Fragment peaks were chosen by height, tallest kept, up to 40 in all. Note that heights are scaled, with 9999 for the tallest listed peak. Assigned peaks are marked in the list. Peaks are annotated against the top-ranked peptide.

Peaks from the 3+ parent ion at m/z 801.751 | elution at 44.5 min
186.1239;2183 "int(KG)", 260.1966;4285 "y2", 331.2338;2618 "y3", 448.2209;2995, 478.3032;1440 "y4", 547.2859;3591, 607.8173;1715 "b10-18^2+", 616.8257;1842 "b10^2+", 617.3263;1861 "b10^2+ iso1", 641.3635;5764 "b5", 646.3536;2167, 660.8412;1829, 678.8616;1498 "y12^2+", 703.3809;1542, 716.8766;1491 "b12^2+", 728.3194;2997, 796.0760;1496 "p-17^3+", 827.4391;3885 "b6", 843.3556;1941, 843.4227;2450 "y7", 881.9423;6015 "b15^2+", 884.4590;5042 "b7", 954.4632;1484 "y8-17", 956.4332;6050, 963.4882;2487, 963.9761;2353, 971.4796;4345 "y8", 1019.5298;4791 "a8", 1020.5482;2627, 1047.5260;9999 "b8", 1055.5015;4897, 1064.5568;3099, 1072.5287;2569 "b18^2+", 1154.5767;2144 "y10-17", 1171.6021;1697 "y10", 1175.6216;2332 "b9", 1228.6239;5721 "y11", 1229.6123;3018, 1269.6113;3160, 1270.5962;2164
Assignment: ILREEWGYKGSIQSDYFAIK
Chance of being right: 99%
Other candidates: none
PTMs: none | Calculated mass: 2402.2270 Da | Share of listed intensity explained: 63% | Cleavages seen: 12 of 19 | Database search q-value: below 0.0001

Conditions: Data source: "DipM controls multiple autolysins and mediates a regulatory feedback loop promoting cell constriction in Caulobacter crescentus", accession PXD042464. This one is from Caulobacter vibrioides. The study maps protein interaction partners of the cell-division regulator DipM and its autolysin targets in Caulobacter crescentus by crosslinking co-immunoprecipitation and mass spectrometry. These runs belong to the SdpA-FLAG bait experiment, in which the FLAG-tagged lytic transglycosylase SdpA is compared with an untagged SdpA control strain. Sample conditions: strain: NA1000 derivative; material: cells; extract: anti-FLAG co-immunoprecipitation after formaldehyde crosslinking. The proteins were cleaved with trypsin. Recorded with HCD fragmentation (instrument: Q Exactive Plus).